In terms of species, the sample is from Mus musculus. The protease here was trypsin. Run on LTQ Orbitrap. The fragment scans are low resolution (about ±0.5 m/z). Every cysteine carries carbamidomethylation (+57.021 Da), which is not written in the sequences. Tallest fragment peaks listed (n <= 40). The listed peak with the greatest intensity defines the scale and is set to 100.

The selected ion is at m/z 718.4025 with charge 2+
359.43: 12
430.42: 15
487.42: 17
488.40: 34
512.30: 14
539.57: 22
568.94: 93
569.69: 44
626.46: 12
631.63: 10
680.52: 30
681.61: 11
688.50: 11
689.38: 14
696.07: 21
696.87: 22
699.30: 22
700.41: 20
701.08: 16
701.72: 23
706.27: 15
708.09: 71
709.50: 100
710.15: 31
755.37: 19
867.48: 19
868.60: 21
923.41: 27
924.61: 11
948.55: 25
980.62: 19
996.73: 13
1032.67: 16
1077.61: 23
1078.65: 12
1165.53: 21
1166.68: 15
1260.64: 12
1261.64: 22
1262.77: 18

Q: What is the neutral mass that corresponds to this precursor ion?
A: In daltons, 1434.790, from (m/z − 1.00728) × 2.

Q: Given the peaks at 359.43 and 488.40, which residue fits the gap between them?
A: A gap of 128.97 fits glutamate (E), residue mass 129.04.

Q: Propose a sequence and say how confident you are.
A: LADRIHLEELAR
Probability: 99%

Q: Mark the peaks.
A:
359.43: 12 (y3)
430.42: 15 (n/a)
487.42: 17 (n/a)
488.40: 34 (y4)
512.30: 14 (n/a)
539.57: 22 (n/a)
568.94: 93 (y9++)
569.69: 44 (n/a)
626.46: 12 (y10++)
631.63: 10 (n/a)
680.52: 30 (n/a)
681.61: 11 (n/a)
688.50: 11 (b6-H2O)
689.38: 14 (b6-NH3)
696.07: 21 (n/a)
696.87: 22 (n/a)
699.30: 22 (n/a)
700.41: 20 (n/a)
701.08: 16 (n/a)
701.72: 23 (n/a)
706.27: 15 (b6)
708.09: 71 (n/a)
709.50: 100 (p-H2O++)
710.15: 31 (n/a)
755.37: 19 (n/a)
867.48: 19 (y7)
868.60: 21 (n/a)
923.41: 27 (n/a)
924.61: 11 (n/a)
948.55: 25 (b8)
980.62: 19 (y8)
996.73: 13 (n/a)
1032.67: 16 (n/a)
1077.61: 23 (b9)
1078.65: 12 (b9 isotope)
1165.53: 21 (n/a)
1166.68: 15 (n/a)
1260.64: 12 (n/a)
1261.64: 22 (b11)
1262.77: 18 (b11 isotope)

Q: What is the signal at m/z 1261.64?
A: Ion: b11. m/z: 1261.64. Corresponds to the first 11 residues (LADRIHLEELA), charge 1+.

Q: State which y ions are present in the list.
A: y3, y4, y7, y8, y9 and y10.

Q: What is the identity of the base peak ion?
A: The ion observed at m/z 709.50 is p-H2O++. It represents the whole peptide after loss of water.

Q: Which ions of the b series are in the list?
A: b6, b8, b9 and b11.